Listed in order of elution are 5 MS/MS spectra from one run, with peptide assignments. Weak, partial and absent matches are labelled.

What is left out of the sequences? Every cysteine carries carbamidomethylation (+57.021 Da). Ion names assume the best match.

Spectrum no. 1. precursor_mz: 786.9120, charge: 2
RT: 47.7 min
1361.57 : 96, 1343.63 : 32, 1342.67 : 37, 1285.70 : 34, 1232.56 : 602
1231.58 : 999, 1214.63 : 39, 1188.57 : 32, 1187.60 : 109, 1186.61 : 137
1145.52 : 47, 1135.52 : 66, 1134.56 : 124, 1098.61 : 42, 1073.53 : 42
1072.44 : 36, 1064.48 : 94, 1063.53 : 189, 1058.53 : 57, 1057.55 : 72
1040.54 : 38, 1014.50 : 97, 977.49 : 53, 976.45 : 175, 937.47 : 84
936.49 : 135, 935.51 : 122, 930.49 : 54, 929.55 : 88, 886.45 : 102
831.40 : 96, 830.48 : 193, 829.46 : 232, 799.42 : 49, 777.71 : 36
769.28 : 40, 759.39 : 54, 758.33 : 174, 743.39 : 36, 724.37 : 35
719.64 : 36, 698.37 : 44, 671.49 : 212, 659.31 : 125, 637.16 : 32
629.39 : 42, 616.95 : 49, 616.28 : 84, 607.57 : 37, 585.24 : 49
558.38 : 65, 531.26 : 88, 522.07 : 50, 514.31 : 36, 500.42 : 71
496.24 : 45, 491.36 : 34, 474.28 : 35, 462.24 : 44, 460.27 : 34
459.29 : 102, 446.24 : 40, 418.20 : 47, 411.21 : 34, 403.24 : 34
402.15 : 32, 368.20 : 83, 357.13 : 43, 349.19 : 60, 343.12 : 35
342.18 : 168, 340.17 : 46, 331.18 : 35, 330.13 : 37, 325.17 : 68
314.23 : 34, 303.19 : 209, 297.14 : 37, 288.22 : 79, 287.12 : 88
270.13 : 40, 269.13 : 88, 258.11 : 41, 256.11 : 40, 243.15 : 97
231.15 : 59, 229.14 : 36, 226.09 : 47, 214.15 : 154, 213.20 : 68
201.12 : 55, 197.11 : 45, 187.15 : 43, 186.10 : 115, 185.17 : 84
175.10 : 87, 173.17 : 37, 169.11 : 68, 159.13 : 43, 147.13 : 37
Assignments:
ion	m/z
y1	175.10
y3	303.19
y4	418.20
y5	531.26
y6	659.31
y7	758.33
y8	829.46
y9	976.45
y10	1063.53
y11	1134.56
y12	1231.58
y12++	616.28
b2	214.15
b3	342.18
y2-NH3	229.14
y5-NH3	514.31
y12-NH3	1214.63
y13-NH3	1342.67
y13-H2O++	671.49
b2-NH3	197.11
b3-NH3	325.17
a2	186.10
a3	314.23
a4	411.21
a9	886.45
a10	1014.50
y7 isotope	759.39
y9 isotope	977.49
y10 isotope	1064.48
y11 isotope	1135.52
y12 isotope	1232.56
y13-NH3 isotope	1343.63
Candidate peptides:
* VNQPASFAVQLN(+0.98)GAR - 90%
Formula: C68H109N21O22; Monoisotopic mass: 1571.8056 Da

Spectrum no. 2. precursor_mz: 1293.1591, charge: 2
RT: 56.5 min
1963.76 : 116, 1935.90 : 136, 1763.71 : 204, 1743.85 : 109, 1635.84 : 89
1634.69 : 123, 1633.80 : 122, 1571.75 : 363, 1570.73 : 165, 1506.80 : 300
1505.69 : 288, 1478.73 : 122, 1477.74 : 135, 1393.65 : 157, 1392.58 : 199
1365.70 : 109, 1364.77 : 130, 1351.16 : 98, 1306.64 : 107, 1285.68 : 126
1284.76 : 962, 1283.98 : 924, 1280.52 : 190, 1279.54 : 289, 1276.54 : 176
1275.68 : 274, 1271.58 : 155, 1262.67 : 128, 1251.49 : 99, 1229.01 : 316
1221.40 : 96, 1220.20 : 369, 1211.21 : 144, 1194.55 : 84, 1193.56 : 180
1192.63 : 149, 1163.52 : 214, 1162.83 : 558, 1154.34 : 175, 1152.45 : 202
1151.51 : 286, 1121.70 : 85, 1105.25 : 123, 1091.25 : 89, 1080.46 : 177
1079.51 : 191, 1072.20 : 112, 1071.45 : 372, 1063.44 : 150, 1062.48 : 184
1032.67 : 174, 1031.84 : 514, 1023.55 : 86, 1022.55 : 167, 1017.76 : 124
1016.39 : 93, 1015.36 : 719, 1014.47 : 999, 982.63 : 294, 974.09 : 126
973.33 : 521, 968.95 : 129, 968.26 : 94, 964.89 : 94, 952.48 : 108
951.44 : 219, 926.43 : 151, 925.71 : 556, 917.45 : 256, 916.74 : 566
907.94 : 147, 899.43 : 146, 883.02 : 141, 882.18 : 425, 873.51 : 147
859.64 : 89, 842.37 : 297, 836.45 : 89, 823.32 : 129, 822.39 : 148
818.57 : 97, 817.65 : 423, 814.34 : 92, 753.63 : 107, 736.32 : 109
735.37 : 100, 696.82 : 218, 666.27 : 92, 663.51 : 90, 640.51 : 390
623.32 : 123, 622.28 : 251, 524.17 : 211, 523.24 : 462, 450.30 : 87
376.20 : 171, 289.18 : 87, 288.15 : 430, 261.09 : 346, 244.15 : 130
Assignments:
ion	m/z
y2	261.09
y3	376.20
y4	523.24
y5	622.28
y6	735.37
y7	822.39
y8	951.44
y9	1080.46
y10	1193.56
y11	1306.64
y13	1571.75
y15	1743.85
y18++	1071.45
b7	842.37
b8	899.43
b9	1014.47
b10	1151.51
b11	1279.54
b11++	640.51
b12	1392.58
b12++	696.82
b13	1505.69
b15	1763.71
b17++	982.63
b21++	1220.20
a7	814.34
a13	1477.74
a17	1935.90
y9-H2O or y18-H2O++	1062.48
prec-H2O++	1283.98
y4 isotope	524.17
y5 isotope	623.32
y8 isotope	952.48
b9 isotope	1015.36
b10 isotope	1152.45
y10 isotope	1194.55
b11 isotope	1280.52
b12 isotope	1393.65
b13 isotope	1506.80
Candidate peptides:
* TNIDRLEGDHQLLQ(+0.98)ESLVFDNK - 80%
* TNIDRLEGDHQLLQESLVFDNK via the M+1 peak - 10%

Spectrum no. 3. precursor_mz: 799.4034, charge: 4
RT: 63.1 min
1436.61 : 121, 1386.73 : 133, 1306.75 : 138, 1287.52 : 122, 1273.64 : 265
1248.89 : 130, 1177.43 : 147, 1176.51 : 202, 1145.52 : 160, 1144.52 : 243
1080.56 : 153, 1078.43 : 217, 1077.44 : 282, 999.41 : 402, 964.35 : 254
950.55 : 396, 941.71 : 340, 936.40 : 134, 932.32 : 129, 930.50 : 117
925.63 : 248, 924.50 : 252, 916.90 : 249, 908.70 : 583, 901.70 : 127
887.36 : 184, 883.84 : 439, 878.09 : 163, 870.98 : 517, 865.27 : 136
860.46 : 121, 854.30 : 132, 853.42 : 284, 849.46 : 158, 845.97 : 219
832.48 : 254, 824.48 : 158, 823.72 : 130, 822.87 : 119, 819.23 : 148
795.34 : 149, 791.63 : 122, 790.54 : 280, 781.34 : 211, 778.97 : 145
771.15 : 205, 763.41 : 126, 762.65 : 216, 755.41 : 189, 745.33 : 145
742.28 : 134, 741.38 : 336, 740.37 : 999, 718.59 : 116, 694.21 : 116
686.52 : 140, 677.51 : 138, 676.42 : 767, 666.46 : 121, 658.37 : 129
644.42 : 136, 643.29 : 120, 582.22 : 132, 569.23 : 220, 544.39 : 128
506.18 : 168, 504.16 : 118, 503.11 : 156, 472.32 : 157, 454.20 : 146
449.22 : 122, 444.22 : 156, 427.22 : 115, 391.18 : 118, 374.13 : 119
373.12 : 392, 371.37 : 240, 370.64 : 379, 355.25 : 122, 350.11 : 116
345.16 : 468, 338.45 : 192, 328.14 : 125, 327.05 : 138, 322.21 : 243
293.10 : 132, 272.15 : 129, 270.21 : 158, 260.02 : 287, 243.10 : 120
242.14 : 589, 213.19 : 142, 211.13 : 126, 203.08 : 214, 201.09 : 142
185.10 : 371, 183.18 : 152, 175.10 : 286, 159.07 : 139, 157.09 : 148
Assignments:
ion	m/z
y1	175.10
y4	506.18
y5	643.29
y6	740.37
y6++	370.64
y7	853.42
y7++	427.22
y8	924.50
y9++	544.39
y10	1144.52
y11	1273.64
y12	1436.61
y16++	930.50
y17++	999.41
y25+++	908.70
y26+++	941.71
b2	203.08
b3	260.02
b4	373.12
b5	472.32
y1-H2O	157.09
b2-H2O	185.10
b3-H2O	242.14
b5-H2O	454.20
a4	345.16
a5	444.22
y2 or y5++	322.21
y24+++ or b18-H2O++	870.98
b4 isotope	374.13
y6 isotope	741.38
y7 isotope	854.30
y10 isotope	1145.52
Candidate peptides:
* TTGIVLDSGD(-18.01)GVTHNVPIYEGYALPHAIM(+15.99)R - 35%
* TTGIVLD(-18.01)SGDGVTHNVPIYEGYALPHAIM(+15.99)R - 30%
* TTGIVLDSGDGVT(-18.01)HNVPIYEGYALPHAIM(+15.99)R - 15%
* TTGIVLDS(-18.01)GDGVTHNVPIYEGYALPHAIM(+15.99)R - 10%

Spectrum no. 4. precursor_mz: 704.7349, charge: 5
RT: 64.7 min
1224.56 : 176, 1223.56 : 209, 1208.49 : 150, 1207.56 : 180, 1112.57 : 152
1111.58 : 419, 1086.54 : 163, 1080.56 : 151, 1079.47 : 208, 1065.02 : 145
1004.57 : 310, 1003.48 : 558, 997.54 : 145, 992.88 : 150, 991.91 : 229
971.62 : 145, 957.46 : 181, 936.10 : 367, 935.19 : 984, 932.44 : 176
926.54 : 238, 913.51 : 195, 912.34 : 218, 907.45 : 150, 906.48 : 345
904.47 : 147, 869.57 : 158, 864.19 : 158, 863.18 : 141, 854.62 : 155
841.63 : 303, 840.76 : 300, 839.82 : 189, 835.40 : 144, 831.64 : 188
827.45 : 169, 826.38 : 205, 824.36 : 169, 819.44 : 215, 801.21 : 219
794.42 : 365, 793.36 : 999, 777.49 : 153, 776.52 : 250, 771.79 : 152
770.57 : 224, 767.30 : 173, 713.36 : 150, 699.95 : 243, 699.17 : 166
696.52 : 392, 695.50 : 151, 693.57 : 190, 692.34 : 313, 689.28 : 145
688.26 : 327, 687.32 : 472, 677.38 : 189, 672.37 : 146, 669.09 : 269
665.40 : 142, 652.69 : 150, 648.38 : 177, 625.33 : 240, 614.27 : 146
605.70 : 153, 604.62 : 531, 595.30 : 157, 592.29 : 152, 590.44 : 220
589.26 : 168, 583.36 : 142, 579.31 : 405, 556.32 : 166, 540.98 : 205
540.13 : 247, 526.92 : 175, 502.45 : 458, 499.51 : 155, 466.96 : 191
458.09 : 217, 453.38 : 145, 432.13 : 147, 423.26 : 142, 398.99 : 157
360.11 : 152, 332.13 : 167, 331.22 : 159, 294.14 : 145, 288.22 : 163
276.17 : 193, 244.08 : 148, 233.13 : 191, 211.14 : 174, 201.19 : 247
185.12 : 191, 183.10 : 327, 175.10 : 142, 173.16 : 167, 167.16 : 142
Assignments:
ion	m/z
y5	592.29
y8	957.46
y9	1086.54
y10	1223.56
y15++	840.76
y16++	906.48
y17++	935.19
y19++	1065.02
b2	332.13
b4	589.26
b6	819.44
b7	932.44
b7++	466.96
b8	1079.47
b9	1207.56
b11++	696.52
b13++	826.38
b9++ or y16+++	604.62
b8 isotope	1080.56
b9 isotope	1208.49
y10 isotope	1224.56
Candidate peptides:
* (+27.99)-FRCPETLFQPSFIGMESAGIHETTYNSIMK - 75%
* none of these - 25%

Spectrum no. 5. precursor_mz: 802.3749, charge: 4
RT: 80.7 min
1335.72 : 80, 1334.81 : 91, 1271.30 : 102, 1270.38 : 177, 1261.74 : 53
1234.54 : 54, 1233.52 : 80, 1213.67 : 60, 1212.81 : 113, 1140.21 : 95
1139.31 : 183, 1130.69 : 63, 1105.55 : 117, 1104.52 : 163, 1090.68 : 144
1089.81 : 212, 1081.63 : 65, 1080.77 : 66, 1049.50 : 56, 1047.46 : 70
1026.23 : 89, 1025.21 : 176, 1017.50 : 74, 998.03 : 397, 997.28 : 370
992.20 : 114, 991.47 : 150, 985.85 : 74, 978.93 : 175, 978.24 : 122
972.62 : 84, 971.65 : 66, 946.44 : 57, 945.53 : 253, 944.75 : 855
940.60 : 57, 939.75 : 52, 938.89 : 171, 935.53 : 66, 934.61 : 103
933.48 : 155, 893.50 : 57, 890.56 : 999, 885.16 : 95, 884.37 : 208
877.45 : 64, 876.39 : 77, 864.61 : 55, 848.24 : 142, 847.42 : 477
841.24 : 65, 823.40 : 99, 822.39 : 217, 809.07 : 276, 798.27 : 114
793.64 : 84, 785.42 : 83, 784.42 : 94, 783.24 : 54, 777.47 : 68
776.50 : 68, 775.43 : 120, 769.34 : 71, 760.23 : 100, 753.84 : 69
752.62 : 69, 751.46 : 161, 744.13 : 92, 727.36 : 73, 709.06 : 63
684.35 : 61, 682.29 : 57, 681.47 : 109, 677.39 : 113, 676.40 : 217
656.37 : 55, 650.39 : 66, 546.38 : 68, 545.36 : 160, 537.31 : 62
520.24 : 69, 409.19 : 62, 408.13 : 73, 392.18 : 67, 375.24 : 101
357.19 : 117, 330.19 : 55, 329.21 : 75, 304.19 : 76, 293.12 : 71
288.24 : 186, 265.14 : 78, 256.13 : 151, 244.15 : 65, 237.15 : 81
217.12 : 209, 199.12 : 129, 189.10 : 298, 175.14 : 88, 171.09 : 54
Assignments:
ion	m/z
y1	175.14
y2	288.24
y5	545.36
y6	676.40
y7	775.43
y9	933.48
y11	1105.55
y17++	940.60
y18++	997.28
y21+++	760.23
y23+++	847.42
y24+++	890.56
y25+++	944.75
b2	217.12
b4	375.24
b2-H2O	199.12
b3-H2O	256.13
b4-H2O	357.19
b5-H2O	520.24
a2	189.10
prec-H2O++++	798.27
y5 isotope	546.38
y6 isotope	677.39
y7 isotope	776.50
y9 isotope	934.61
Candidate peptides:
* DTGTYEDFVEGLRVFDKEGN(+0.98)GTVMGAELR - 35%
* DTGTYEDFVEGLRVFDKEGNGTVMGAELR via the M+1 peak - 25%
* DTGTYEDFVEGLR(+0.98)VFDKEGNGTVMGAELR - 5%
* none of these - 35%

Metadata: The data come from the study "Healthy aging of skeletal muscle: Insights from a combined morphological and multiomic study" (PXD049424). Sample source (organism): Homo sapiens. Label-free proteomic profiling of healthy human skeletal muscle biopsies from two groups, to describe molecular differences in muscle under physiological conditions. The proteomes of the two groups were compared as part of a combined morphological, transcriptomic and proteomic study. Experimental condition: material: skeletal muscle biopsy; clinical group: healthy (no neuromuscular disorder); extract: whole tissue protein lysate, tryptic digest. Proteins were digested with trypsin. Instrument: Orbitrap Fusion Lumos (fragmentation by HCD). MS2 resolution: low (0.5 m/z tolerance).